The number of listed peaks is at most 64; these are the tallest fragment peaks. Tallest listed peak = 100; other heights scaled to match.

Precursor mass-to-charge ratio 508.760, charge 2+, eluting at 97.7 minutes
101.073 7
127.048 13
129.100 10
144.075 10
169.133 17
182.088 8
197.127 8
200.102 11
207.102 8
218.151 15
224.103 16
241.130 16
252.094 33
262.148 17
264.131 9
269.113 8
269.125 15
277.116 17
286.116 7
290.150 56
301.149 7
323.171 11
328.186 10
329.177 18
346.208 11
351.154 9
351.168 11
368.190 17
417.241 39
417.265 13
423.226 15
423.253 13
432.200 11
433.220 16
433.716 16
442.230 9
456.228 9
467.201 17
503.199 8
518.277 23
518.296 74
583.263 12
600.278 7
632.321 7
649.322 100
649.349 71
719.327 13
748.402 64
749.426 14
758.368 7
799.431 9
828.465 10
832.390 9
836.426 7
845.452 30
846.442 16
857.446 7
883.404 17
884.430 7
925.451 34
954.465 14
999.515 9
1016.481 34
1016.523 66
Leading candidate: [Carbamidomethyl]-NPVMTAQAK (0.75)
Measured neutral mass: 1015.505 Da
Explained peaks: 218.15 -> y2; 346.21 -> y3; 417.24 -> y4; 518.30 -> y5; 649.32 -> y6; 748.40 -> y7; 845.45 -> y8; 423.23 -> y8^2+; 269.13 -> b2; 368.19 -> b3; 600.28 -> b5; 129.10 -> y1-18; 329.18 -> y3-17; 252.09 -> b2-17; 351.17 -> b3-17; 583.26 -> b5-17; 144.08 -> a1; 241.13 -> a2; 301.15 -> int. TAQ

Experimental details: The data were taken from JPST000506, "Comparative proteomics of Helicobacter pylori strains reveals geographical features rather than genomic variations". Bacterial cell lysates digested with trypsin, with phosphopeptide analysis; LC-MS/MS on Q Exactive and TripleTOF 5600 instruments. Sample details: organism: Helicobacter pylori. Proteolysis: trypsin.